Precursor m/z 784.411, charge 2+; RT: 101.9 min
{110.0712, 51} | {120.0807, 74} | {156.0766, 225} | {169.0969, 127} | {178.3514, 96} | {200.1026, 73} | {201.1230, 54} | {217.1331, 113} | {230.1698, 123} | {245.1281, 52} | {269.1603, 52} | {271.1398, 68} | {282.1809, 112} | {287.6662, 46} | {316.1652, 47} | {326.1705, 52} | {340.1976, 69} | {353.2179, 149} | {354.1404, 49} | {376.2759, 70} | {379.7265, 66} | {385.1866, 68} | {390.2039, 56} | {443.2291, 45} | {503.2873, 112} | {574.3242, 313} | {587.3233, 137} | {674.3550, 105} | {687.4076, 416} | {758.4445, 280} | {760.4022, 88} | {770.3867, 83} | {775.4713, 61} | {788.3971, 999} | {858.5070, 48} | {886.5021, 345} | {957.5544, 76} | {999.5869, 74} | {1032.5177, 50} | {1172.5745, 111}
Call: [+229.1629]-ELDSNPFASLVF
Confidence: 0.75
Identified fragments:
{110.0712, 51} <none> | {120.0807, 74} <immonium F> | {156.0766, 225} <none> | {169.0969, 127} <none> | {178.3514, 96} <none> | {200.1026, 73} <none> | {201.1230, 54} <none> | {217.1331, 113} <none> | {230.1698, 123} <tag ion> | {245.1281, 52} <none> | {269.1603, 52} <none> | {271.1398, 68} <none> | {282.1809, 112} <none> | {287.6662, 46} <none> | {316.1652, 47} <internal PFA> | {326.1705, 52} <none> | {340.1976, 69} <none> | {353.2179, 149} <none> | {354.1404, 49} <none> | {376.2759, 70} <none> | {379.7265, 66} <none> | {385.1866, 68} <none> | {390.2039, 56} <none> | {443.2291, 45} <none> | {503.2873, 112} <none> | {574.3242, 313} <none> | {587.3233, 137} <b3> | {674.3550, 105} <b4> | {687.4076, 416} <none> | {758.4445, 280} <none> | {760.4022, 88} <a5> | {770.3867, 83} <b5-H2O> | {775.4713, 61} <none> | {788.3971, 999} <b5> | {858.5070, 48} <none> | {886.5021, 345} <none> | {957.5544, 76} <none> | {999.5869, 74} <none> | {1032.5177, 50} <b7> | {1172.5745, 111} <b9-H2O>

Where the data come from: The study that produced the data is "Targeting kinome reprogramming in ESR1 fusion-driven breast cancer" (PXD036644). The study's record names Homo sapiens and Mus musculus. Experimental condition: material: patient-derived xenograft tumor; clinical group: ER-positive breast cancer; fraction: 05. Protein digestion was performed with trypsin. Mass spectrometer LTQ Orbitrap, fragmentation HCD.